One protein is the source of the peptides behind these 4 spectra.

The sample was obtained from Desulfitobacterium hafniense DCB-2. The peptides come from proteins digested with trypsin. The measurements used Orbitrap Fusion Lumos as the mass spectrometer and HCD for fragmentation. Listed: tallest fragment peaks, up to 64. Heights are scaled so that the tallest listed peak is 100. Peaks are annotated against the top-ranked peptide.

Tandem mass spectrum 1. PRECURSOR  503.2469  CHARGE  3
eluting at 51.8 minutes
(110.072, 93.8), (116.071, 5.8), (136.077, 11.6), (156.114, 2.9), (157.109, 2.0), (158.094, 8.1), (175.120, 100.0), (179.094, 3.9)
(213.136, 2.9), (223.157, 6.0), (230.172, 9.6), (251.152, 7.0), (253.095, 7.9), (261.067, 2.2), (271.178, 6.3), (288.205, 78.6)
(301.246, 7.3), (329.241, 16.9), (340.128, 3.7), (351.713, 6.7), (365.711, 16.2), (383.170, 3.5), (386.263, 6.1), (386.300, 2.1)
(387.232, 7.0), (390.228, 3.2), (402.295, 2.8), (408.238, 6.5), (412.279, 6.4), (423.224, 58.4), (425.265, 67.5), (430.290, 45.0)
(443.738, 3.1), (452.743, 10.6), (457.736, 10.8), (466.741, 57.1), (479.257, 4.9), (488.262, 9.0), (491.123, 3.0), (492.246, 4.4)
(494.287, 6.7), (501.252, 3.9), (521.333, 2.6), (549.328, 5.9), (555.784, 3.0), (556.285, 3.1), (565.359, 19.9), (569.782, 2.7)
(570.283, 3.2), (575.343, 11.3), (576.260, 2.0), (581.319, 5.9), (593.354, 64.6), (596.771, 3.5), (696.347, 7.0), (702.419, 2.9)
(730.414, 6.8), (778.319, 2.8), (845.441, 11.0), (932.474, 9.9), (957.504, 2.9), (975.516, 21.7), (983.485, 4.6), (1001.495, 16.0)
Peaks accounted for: 175.120 y1 | 288.205 y2 | 425.265 y3 | 213.136 y3^2 | 576.260 y4 | 778.319 y6 | 329.241 b1 | 430.290 b2 | 593.354 b3 | 730.414 b4 | 365.711 b4^2 | 845.441 b5 | 423.224 b5^2 | 932.474 b6 | 466.741 b6^2 | 157.109 y1-18 | 158.094 y1-17 | 271.178 y2-17 | 408.238 y3-17 | 412.279 b2-18 | 575.343 b3-18 | 457.736 b6-18^2 | 301.246 a1 | 402.295 a2 | 565.359 a3 | 702.419 a4 | 223.157 int. HL-28 | 251.152 int. HL | 253.095 int. HD | 340.128 int. HDS | 491.123 int. HDSC[Trioxidation] | 110.072 Imm-H | 136.077 Imm-Y | 230.172 tag ion
Leading candidate: [TMT6plex]-VTYHDSC[Trioxidation]HLR (90%)

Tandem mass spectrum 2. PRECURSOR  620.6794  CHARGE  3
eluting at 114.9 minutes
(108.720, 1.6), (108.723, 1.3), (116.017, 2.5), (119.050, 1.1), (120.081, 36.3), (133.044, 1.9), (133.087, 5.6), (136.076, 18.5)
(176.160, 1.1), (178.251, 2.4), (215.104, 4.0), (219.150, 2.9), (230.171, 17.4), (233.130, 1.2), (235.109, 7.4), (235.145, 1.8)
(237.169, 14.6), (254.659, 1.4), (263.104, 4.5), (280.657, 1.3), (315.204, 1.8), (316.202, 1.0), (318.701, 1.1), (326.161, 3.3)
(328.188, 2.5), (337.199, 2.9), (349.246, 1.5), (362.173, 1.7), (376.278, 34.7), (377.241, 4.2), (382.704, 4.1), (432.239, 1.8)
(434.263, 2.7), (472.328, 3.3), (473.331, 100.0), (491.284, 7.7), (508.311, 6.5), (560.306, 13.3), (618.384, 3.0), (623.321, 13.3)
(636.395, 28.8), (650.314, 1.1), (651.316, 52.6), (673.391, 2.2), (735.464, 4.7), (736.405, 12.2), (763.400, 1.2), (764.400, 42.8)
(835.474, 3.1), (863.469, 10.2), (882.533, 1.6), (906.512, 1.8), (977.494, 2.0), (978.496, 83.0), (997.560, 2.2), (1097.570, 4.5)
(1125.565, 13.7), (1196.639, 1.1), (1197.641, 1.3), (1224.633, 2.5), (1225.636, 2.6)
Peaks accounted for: 376.278 y1 | 473.331 y2 | 237.169 y2^2 | 636.395 y3 | 318.701 y3^2 | 735.464 y4 | 882.533 y5 | 997.560 y6 | 377.241 b1 | 434.263 b2 | 491.284 b3 | 651.316 b4 | 764.400 b5 | 863.469 b6 | 978.496 b7 | 1125.565 b8 | 1224.633 b9 | 618.384 y3-18 | 349.246 a1 | 623.321 a4 | 736.405 a5 | 835.474 a6 | 1097.570 a8 | 1196.639 a9 | 215.104 int. VD | 235.109 int. DF-28 | 263.104 int. DF | 328.188 int. LVD | 362.173 int. VDF | 120.081 Imm-F | 133.044 Imm-C(cam) | 136.076 Imm-Y | 230.171 tag ion | 1197.641 a9 iso1 | 1225.636 b9 iso1
Leading candidate: [TMT6plex]-FGGC[Carbamidomethyl]LVDFVYPK[TMT6plex] (99%)

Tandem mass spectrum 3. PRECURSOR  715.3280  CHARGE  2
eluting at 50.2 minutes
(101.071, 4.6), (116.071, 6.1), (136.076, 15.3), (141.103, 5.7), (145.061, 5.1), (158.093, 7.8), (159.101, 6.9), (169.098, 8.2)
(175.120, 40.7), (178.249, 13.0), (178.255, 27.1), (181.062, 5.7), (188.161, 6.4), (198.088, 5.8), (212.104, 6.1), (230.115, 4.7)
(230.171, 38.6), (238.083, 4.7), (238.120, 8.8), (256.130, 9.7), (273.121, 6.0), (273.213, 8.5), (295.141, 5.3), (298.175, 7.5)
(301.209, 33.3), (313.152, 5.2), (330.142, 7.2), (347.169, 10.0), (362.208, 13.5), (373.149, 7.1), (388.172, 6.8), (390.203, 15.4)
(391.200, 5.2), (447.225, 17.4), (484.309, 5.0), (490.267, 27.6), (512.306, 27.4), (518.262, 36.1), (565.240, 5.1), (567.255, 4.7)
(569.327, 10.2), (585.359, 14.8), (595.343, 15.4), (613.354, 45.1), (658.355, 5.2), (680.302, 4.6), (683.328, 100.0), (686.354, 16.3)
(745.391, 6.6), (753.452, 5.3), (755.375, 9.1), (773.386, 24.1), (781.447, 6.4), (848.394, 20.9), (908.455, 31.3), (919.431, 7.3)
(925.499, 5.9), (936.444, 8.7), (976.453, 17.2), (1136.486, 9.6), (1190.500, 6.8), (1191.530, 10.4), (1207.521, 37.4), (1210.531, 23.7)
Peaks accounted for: 175.120 y1 | 347.169 y3 | 390.203 b1 | 447.225 b2 | 518.262 b3 | 686.354 b5 | 773.386 b6 | 936.444 b7 | 158.093 y1-17 | 273.121 y2-17 | 330.142 y3-17 | 680.302 y6-64 | 848.394 y8-64 | 919.431 y9-64 | 976.453 y10-64 | 755.375 b6-18 | 1191.530 b10-64 | 362.208 a1 | 490.267 a3 | 658.355 a5 | 745.391 a6 | 908.455 a7 | 683.328 precursor-64^2 | 238.120 int. PAS-18 | 256.130 int. PAS | 136.076 Imm-Y | 230.171 tag ion
Leading candidate: [TMT6plex]-C[Carbamidomethyl]GAPASYM[Oxidation]GDR (99%)

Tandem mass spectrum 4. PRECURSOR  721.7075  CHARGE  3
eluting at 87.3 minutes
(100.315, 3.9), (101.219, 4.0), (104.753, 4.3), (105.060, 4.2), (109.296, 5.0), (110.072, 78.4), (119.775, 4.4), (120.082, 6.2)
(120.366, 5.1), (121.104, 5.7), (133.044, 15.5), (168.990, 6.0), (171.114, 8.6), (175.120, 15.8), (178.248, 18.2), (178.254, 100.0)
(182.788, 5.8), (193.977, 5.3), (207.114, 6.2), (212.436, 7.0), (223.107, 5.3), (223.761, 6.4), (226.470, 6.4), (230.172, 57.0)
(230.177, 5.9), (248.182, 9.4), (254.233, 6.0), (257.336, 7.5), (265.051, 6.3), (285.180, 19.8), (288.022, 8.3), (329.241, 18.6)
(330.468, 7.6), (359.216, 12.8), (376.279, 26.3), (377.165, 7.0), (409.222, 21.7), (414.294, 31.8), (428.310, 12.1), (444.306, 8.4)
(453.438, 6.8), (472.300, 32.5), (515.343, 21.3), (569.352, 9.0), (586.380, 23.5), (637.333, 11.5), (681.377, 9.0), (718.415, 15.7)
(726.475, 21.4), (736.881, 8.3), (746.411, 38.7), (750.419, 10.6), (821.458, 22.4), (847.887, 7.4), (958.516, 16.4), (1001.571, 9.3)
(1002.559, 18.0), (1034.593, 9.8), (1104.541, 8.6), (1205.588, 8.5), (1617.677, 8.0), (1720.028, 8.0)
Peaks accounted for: 175.120 y1 | 409.222 y3 | 637.333 y5 | 750.419 y6 | 821.458 y7 | 958.516 y8 | 329.241 b1 | 428.310 b2 | 515.343 b3 | 586.380 b4 | 746.411 b5 | 1104.541 b8 | 1205.588 b9 | 718.415 a5 | 110.072 Imm-H | 120.082 Imm-F | 133.044 Imm-C(cam) | 230.172 tag ion
Leading candidate: [TMT6plex]-VVSAC[Carbamidomethyl]PTC[Carbamidomethyl]THALIDSFR (99%)

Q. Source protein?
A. 4Fe-4S ferredoxin-type domain-containing protein (Dhaf_3083, B8G045).

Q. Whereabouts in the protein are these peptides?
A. FGGCLVDFVYPK (477-488), CGAPASYMGDR (513-523), VVSACPTCTHALIDSFR (545-561), VTYHDSCHLR (605-614).

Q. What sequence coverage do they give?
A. 7%, that is 50 of 717 residues.